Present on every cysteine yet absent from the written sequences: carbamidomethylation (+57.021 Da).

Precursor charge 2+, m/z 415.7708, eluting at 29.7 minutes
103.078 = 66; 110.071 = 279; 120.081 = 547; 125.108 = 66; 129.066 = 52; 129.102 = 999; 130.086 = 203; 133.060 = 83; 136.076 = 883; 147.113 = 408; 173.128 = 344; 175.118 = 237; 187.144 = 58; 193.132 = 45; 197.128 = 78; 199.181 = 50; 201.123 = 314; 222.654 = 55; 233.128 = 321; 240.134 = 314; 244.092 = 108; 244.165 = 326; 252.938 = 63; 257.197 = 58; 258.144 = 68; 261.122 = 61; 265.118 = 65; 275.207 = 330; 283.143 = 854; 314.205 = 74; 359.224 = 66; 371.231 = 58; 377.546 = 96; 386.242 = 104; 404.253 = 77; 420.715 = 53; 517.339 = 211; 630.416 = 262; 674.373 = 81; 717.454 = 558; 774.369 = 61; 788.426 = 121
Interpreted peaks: 129.102 is y1-H2O+, 717.454 is y6+, 147.113 is y1+, 173.128 is a2+, 275.207 is y2+, 201.123 is b2+, 630.416 is y5+, 517.339 is y4+, 130.086 is y1-NH3+, 386.242 is y3-H2O+, 404.253 is y3+, 314.205 is b3+, 359.224 is y6++, 257.197 is y2-H2O+, 371.231 is LEK internal
Potential peptides:
  LSLLEKK: 99%
Mods: none | Chemical formula: C38H71N9O11 | Matched intensity: 44% | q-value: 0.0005 | Taxon: Homo sapiens | Precursor neutral mass: 829.527 Da

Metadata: The specimen is from Homo sapiens. The sample: run type: fraction series; material: kidney cortex biopsy, pooled; fraction: gel slice 06. The digesting enzyme was trypsin. Mass spectrometer: Q Exactive HF.